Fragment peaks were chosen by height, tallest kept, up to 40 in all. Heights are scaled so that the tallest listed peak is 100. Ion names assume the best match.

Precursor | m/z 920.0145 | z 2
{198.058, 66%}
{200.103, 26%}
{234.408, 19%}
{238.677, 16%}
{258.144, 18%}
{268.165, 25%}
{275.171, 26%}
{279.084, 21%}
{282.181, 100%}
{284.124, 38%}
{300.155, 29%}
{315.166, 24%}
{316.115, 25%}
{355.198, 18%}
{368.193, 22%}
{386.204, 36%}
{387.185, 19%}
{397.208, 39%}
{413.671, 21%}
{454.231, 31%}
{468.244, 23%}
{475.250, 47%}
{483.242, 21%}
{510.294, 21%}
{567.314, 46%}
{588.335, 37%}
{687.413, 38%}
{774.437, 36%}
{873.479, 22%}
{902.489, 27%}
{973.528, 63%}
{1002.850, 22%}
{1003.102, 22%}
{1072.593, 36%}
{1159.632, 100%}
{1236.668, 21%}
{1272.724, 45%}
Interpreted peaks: 200.103 [internal AQ] | 258.144 [a(3)] | 275.171 [y(2)] | 282.181 [internal PAL] | 284.124 [internal ADP] | 315.166 [internal QSV] | 386.204 [y(3)-H2O] | 387.185 [y(3)-NH3] | 397.208 [internal DPAL] | 454.231 [b(5)] | 475.250 [y(4)] | 567.314 [b(6)] | 588.335 [y(5)] | 687.413 [y(6)] | 774.437 [y(7)] | 902.489 [y(8)] | 973.528 [y(9)] | 1072.593 [y(10)] | 1159.632 [y(11)] | 1272.724 [y(12)]
First choice: VADPALISVAQSVLAEQK - firm
Chemical formula: C81H139N21O27
Monoisotopic mass: 1838.0149 Da
Precursor mass error: -0.3 ppm
Protein match: DUF1015 domain-containing protein (CT0137, Q8KG31)
Residues: 185-202
Taxon: Chlorobaculum tepidum
Observed mass: 1838.014 Da

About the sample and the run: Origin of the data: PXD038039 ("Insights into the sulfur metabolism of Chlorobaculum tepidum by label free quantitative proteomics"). The sample is from Chlorobaculum tepidum TLS. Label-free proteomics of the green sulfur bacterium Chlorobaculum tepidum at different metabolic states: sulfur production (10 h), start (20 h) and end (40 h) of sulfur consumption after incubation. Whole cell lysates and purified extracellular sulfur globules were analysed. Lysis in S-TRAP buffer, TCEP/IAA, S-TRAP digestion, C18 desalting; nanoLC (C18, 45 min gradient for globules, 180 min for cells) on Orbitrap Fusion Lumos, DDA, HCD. Sample conditions: material: whole cell lysate; time: 40 hours post incubation. Peptides were produced with trypsin as the protease. Ion dissociation was performed by HCD.